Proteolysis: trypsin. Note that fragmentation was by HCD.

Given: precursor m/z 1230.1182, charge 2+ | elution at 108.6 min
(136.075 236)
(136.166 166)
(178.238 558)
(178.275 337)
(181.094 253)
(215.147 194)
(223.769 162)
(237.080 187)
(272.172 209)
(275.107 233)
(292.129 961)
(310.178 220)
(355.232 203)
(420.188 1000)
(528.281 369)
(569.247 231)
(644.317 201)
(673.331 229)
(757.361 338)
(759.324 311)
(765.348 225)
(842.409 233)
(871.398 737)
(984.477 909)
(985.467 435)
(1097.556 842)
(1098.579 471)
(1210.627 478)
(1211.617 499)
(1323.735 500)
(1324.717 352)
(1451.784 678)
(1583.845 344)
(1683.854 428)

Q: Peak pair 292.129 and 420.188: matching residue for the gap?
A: The observed gap, 128.059, agrees with the residue mass of glutamine (Q), 128.059.

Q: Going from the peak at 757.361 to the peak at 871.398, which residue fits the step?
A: Gap: 114.037 | Match: asparagine (N) | Residue mass: 114.043

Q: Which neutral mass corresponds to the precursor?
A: Result 2458.222 Da; calc: (m/z − 1.00728) × 2.

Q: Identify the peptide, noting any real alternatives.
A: YQQLNETMGALLLLNNDFAYK
P(correct): 0.99
Also possible: none in contention

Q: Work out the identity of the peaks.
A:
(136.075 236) imm. Y
(136.166 166) unassigned
(178.238 558) unassigned
(178.275 337) unassigned
(181.094 253) unassigned
(215.147 194) unassigned
(223.769 162) unassigned
(237.080 187) unassigned
(272.172 209) unassigned
(275.107 233) b_2-NH3+
(292.129 961) b_2+
(310.178 220) y_2+
(355.232 203) internal-GALL
(420.188 1000) b_3+
(528.281 369) y_4+
(569.247 231) unassigned
(644.317 201) unassigned
(673.331 229) unassigned
(757.361 338) y_6+
(759.324 311) b_6-NH3+
(765.348 225) unassigned
(842.409 233) unassigned
(871.398 737) y_7+
(984.477 909) y_8+
(985.467 435) unassigned
(1097.556 842) y_9+
(1098.579 471) unassigned
(1210.627 478) y_10+
(1211.617 499) unassigned
(1323.735 500) y_11+
(1324.717 352) unassigned
(1451.784 678) y_13+
(1583.845 344) unassigned
(1683.854 428) y_15+

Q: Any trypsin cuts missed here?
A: There are none.

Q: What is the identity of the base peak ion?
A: The signal at m/z 420.188 corresponds to b_3+, namely the first 3 residues (YQQ), charge 1+.